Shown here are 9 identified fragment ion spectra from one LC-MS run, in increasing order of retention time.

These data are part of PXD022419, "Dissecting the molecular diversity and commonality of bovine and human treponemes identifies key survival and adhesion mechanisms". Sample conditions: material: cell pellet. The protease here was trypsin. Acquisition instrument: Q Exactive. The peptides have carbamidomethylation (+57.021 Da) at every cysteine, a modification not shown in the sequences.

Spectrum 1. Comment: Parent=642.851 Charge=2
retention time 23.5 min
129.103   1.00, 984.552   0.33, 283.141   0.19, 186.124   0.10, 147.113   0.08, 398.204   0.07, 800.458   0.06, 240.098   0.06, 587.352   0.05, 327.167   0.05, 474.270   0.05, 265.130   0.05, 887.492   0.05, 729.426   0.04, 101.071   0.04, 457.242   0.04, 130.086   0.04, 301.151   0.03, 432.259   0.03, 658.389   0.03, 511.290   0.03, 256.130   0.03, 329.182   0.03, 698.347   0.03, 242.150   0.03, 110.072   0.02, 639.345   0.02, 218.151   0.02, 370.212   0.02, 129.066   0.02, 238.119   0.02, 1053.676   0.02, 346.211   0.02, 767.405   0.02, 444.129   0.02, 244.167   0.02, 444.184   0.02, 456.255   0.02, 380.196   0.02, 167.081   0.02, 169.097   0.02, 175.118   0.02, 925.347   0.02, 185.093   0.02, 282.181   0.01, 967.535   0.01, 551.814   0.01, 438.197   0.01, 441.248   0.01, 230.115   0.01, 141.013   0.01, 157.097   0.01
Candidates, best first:
1. N(deam)GKPSAAALQQAK, secure
Peaks accounted for: imm(Q) 101.07, y1-H2O 129.10, y1-NH3 130.09, y1 147.11, y2 218.15, SAA internal 230.12, PSA-H2O internal 238.12, PSA internal 256.13, b3-H2O 283.14, b3 301.15, PSAA internal 327.17, y3-NH3 329.18, y3 346.21, a4 370.21, b4-H2O 380.20, b4 398.20, ALQQ internal 441.25, y4-H2O 456.26, y4-NH3 457.24, y4 474.27, PSAAAL internal 511.29, y5 587.35, y6 658.39, b8 698.35, y7 729.43, y8 800.46, y9 887.49, y10 984.55

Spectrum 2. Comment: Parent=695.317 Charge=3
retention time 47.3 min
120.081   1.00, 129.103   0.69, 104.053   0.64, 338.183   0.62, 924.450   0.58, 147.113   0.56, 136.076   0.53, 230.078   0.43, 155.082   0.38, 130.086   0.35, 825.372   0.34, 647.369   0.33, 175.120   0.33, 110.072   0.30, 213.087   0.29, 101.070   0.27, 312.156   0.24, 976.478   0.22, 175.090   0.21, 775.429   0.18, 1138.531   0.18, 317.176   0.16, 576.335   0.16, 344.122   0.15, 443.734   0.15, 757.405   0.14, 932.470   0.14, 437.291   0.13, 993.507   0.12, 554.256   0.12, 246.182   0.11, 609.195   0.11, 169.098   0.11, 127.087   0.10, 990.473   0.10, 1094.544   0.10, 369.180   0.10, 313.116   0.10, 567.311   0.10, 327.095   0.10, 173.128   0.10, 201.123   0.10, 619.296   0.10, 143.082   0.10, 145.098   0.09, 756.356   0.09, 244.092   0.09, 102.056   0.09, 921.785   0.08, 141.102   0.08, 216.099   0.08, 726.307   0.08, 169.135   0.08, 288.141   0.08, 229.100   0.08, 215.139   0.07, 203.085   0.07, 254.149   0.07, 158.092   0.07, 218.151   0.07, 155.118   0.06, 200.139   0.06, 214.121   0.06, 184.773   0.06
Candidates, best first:
1. NDNMN(deam)ESIATSMQASGSVVK, probable
Peaks accounted for: imm(Q) 101.07, imm(E) 102.06, imm(M) 104.05, y1-H2O 129.10, y1-NH3 130.09, y1 147.11, y3^2+ 173.13, ASG internal 216.10, b2 230.08, y2 246.18, b3-NH3 327.10, b3 344.12, y6 576.34, y7 647.37, y8 775.43, y10-NH3 976.48, y10 993.51, y11 1094.54

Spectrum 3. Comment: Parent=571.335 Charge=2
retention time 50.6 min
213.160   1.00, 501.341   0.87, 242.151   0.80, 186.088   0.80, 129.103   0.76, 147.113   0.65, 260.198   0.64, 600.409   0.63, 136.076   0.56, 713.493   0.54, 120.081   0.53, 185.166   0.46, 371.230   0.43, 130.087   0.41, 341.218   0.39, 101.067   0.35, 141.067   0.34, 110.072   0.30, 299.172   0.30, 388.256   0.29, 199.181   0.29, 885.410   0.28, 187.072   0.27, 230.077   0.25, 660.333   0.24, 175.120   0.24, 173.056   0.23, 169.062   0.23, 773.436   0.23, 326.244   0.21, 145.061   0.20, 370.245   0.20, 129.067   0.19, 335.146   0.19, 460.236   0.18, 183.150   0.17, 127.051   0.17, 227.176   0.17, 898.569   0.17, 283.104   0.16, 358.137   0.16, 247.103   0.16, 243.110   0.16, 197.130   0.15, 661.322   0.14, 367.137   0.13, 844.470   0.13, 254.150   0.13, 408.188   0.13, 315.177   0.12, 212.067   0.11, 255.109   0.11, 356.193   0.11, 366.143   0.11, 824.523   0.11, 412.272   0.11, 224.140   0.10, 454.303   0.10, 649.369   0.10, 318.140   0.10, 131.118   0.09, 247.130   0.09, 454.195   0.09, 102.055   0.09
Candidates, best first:
1. AN(deam)GGQLVLQLK, probable
Peaks accounted for: y1-H2O 129.10, y1-NH3 130.09, y1 147.11, b2-H2O 169.06, b2 187.07, N(deam)GG internal 230.08, GGQ internal 243.11, y2 260.20, b4-H2O 283.10, GQL internal 299.17, LVL internal 326.24, QLV internal 341.22, GGQL internal 356.19, N(deam)GGQ internal 358.14, y3-H2O 370.25, y3-NH3 371.23, y3 388.26, QLVL internal 454.30, y4 501.34, y5 600.41, y6 713.49, y7-NH3 824.52, y8 898.57

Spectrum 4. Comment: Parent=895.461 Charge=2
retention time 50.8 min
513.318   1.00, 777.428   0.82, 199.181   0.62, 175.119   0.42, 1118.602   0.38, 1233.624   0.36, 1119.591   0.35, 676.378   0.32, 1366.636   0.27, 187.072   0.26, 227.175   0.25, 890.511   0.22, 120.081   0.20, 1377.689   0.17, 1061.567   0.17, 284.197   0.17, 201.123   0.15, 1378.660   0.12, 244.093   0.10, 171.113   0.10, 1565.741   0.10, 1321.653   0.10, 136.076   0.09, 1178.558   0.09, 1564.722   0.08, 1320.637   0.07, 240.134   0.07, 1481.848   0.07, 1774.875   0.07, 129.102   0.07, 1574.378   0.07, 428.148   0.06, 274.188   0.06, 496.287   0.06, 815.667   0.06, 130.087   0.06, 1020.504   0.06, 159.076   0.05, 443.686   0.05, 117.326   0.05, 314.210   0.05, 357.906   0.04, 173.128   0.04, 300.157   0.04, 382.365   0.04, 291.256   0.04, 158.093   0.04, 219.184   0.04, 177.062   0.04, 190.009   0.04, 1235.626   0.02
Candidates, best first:
1. ILGEGSN(deam)GGNITYPAAVR, secure
Peaks accounted for: imm(Y) 136.08, y1-NH3 158.09, GE-CO internal 159.08, LG internal 171.11, y1 175.12, GE internal 187.07, a2 199.18, b2 227.18, PAA internal 240.13, GEG internal 244.09, y2 274.19, b3 284.20, LGE internal 300.16, y5-NH3 496.29, y5 513.32, y6 676.38, y7 777.43, y8 890.51, y10 1061.57, y11 1118.60, y12 1233.62, y14 1377.69

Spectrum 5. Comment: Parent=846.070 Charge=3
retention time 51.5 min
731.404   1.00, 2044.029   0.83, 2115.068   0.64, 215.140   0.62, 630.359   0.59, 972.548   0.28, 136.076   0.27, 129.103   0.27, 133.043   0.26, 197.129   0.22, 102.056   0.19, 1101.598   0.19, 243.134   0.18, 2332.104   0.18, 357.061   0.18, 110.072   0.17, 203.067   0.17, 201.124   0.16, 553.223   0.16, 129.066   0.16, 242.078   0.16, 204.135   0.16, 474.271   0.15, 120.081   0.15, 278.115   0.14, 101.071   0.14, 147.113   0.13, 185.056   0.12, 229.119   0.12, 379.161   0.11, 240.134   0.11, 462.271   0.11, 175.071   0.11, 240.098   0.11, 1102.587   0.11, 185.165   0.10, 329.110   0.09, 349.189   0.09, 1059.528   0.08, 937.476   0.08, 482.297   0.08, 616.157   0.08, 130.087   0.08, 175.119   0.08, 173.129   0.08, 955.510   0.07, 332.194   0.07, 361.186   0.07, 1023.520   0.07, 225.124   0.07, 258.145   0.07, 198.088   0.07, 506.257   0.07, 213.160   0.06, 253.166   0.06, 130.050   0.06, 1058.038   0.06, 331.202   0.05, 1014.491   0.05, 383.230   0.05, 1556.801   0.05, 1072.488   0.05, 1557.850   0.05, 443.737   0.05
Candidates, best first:
1. DSGCAGNCRPTGTVEQLTGVIRGE selected as M+2, probable
Peaks accounted for: imm(Q) 101.07, imm(E) 102.06, AG internal 129.07, y1-H2O 130.05, imm(C(cam)) 133.04, TV-CO internal 173.13, a2 175.07, b2-H2O 185.06, VI-CO internal 185.17, LT-H2O internal 197.13, TV internal 201.12, b2 203.07, VI internal 213.16, LT internal 215.14, VE internal 229.12, GTV-H2O internal 240.13, b3-H2O 242.08, GTV internal 258.15, y3 361.19, y4 474.27, y6 630.36, y7 731.40, y9-NH3 955.51, y9 972.55, y20^2+ 1058.04, y10 1101.60, y19 2044.03, y20 2115.07, y22 2332.10

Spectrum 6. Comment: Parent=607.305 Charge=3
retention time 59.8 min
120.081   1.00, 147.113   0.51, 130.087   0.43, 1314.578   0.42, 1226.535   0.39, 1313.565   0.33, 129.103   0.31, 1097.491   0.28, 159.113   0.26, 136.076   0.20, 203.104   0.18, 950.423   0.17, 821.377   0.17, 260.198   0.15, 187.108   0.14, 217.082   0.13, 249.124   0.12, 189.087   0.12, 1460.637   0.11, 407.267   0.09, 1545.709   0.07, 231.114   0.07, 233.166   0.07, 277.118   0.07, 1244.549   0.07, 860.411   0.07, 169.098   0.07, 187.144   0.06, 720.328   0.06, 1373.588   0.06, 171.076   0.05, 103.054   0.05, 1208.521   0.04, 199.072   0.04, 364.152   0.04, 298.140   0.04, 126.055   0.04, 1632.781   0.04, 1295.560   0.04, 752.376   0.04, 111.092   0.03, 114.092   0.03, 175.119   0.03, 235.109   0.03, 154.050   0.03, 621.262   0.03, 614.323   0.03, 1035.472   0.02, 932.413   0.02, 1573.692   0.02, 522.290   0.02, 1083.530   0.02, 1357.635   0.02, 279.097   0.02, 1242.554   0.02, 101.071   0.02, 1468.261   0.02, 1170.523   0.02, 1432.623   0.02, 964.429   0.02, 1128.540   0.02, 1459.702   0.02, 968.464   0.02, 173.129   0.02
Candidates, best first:
1. VSEFETVRDAYDFIK selected as M+1, secure
Peaks accounted for: imm(F) 120.08, y1-H2O 129.10, y1-NH3 130.09, imm(Y) 136.08, y1 147.11, a2 159.11, b2-H2O 169.10, b2 187.11, SE-CO internal 189.09, SE-H2O internal 199.07, SE internal 217.08, AY internal 235.11, EF-CO internal 249.12, y2 260.20, EF internal 277.12, YD internal 279.10, b3-H2O 298.14, SEF internal 364.15, y3 407.27, y4 522.29, y10^2+ 614.32, y12^2+ 752.38, y14^2+ 860.41, y13 1632.78

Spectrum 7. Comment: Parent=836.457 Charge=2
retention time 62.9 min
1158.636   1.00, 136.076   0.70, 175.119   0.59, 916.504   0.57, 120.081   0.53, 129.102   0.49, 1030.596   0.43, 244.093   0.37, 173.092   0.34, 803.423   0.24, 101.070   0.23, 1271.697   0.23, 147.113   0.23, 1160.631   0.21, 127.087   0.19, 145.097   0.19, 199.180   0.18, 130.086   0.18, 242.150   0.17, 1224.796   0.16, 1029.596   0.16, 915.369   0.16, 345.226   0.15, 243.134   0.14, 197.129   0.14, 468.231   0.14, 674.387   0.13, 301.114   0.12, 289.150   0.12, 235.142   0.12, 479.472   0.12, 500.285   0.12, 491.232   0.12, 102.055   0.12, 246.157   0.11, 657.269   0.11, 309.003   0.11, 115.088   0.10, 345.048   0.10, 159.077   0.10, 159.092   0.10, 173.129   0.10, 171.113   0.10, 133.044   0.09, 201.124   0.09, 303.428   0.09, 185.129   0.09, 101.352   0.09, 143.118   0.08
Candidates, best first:
1. VGDQLEIIETVEVAR selected as M+1, secure
Peaks accounted for: imm(Q) 101.07, imm(E) 102.06, a2 129.10, y1 175.12, y2 246.16, GDQ internal 301.11, y3 345.23, y6 674.39, y7 803.42, y8 916.50, y9 1029.60, y9 isotope 1030.60, y10 1158.64, y11 1271.70

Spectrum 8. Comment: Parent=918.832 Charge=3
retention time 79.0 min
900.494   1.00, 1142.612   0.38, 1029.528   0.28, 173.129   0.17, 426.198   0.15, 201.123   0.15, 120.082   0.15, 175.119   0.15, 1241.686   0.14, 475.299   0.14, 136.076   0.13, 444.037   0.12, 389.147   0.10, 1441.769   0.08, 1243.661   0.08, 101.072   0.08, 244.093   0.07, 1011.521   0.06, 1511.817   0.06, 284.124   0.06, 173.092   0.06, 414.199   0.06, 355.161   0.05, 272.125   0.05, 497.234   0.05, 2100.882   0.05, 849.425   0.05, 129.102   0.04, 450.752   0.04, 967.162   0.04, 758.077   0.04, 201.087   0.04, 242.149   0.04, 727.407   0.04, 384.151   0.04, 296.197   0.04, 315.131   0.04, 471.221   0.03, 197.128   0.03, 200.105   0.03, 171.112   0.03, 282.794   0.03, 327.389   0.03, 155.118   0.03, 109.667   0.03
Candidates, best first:
1. LSLGDAAVLTTAEAAQVLEPVNDTAKR selected as M+1, probable
Peaks accounted for: imm(Q) 101.07, LG internal 171.11, TA internal 173.09, a2 173.13, y1 175.12, PV internal 197.13, AQ internal 200.11, AE internal 201.09, b2 201.12, AAV internal 242.15, GDA internal 244.09, AEA internal 272.13, b3-H2O 296.20, GDAA internal 315.13, PVND internal 426.20, y8^2+ 450.75, y4 475.30, b8 727.41, y8 900.49, y9-H2O 1011.52, y9 1029.53, y10 1142.61, y11 1241.69, y14 1511.82

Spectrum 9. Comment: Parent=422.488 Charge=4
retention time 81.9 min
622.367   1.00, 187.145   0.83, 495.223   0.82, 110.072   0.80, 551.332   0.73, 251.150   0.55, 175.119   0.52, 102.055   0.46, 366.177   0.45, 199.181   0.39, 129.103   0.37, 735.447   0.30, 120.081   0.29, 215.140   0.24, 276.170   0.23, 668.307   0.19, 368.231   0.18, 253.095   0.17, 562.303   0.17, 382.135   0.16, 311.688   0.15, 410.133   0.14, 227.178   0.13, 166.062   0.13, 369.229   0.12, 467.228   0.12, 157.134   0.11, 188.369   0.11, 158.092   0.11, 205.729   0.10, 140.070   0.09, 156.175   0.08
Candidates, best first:
1. IHDELETLLATFKR selected as M+1, secure
Peaks accounted for: imm(E) 102.06, imm(H) 110.07, imm(F) 120.08, y1-NH3 158.09, y1 175.12, TL-CO internal 187.15, LL-CO internal 199.18, TL internal 215.14, LL internal 227.18, b2 251.15, HD internal 253.10, y4^2+ 276.17, y5^2+ 311.69, b3 366.18, y6^2+ 368.23, HDE internal 382.14, a4 467.23, b4 495.22, y4 551.33, y5 622.37, y6 735.45